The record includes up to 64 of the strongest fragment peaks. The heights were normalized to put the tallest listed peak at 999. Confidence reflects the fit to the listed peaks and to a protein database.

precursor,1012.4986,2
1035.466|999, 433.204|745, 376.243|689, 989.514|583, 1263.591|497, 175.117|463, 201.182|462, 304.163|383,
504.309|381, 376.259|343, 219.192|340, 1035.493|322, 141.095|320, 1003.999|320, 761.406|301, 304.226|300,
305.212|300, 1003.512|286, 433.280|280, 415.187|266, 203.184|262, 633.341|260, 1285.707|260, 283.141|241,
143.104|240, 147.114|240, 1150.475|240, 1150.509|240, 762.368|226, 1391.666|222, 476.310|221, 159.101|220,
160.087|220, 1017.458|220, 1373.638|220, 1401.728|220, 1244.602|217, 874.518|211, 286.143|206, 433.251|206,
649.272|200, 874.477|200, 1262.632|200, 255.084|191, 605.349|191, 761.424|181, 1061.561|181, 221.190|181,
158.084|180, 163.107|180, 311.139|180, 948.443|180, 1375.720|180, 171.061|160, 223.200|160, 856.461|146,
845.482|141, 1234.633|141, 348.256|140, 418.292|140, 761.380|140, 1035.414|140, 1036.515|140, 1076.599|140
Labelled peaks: y1 = 175.117; y2 = 304.163; y3 = 433.204; y5 = 649.272; y6 = 762.368; y7 = 948.443; y8 = 1035.466; y9 = 1150.509; y10 = 1263.591; y11 = 1391.666; b1 = 376.243; b3 = 504.309; b4 = 633.341; b5 = 761.406; b6 = 874.477; b7 = 989.514; b9 = 1262.632; b10 = 1375.720; y3-H2O = 415.187; y8-H2O = 1017.458; y11-H2O = 1373.638; b9-H2O = 1244.602; a1 = 348.256; a3 = 476.310; a9 = 1234.633; precursor-NH3++ = 1003.999; tag ion = 305.212
Peptide call: (itraq8)-AGAEQLDSWLTDEER
ID confidence: very high, 99%
Modified residues: an iTRAQ 8-plex tag on the N-terminus; Calculated monoisotopic mass: 2022.9801 Da; Explained intensity: 52%; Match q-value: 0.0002; Source protein: Tumor necrosis factor receptor type 1-associated DEATH domain protein (Tradd, Q3U0V2)

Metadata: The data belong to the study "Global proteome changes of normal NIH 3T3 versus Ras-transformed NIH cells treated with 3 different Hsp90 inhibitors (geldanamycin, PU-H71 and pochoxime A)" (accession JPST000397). Species of origin: Mus musculus. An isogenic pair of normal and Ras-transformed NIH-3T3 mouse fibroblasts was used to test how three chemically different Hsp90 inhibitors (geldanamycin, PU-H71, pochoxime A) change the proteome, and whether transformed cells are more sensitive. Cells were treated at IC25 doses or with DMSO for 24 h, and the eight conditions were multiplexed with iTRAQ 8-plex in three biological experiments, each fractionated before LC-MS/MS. Sample conditions: material: cultured fibroblast cells; time: 24 h treatment; medium: DMEM with 10% fetal bovine serum; mixed in run: normal NIH-3T3 and Ras-transformed NIH-3T3 cells treated with vehicle (DMSO), geldanamycin, PU-H71 or pochoxime A. Enzyme used for proteolysis: trypsin. Analysis was carried out on TripleTOF 5600.